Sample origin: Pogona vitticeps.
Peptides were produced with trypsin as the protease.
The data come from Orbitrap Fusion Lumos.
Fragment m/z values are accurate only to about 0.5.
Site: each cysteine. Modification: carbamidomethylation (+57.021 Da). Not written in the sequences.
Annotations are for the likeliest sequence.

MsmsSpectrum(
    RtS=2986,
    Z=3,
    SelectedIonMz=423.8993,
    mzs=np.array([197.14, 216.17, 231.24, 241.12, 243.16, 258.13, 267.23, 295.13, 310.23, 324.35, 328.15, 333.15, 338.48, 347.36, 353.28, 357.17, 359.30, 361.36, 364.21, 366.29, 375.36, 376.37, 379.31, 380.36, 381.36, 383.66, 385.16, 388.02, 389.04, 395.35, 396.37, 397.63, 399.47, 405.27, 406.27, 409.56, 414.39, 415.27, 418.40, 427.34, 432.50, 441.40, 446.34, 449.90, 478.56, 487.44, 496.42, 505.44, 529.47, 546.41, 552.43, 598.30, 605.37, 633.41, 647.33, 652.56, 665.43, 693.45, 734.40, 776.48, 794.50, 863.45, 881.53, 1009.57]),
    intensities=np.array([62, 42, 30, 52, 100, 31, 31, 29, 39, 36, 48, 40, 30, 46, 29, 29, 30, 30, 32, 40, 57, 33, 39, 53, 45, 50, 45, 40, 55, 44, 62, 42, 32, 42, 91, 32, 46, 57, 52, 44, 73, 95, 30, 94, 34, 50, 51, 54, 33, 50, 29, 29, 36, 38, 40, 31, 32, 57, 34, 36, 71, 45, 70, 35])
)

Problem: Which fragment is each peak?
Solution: 546.41 (b5); 693.45 (b6 +F); 347.36 (b6++); 794.50 (b7 +T); 881.53 (b8 +S); 441.40 (b8++); 1009.57 (b9 +Q); 505.44 (b9++)

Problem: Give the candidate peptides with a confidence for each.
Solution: KAKAFFTSQEL
Match confidence: 98%
Alternative assignments: none found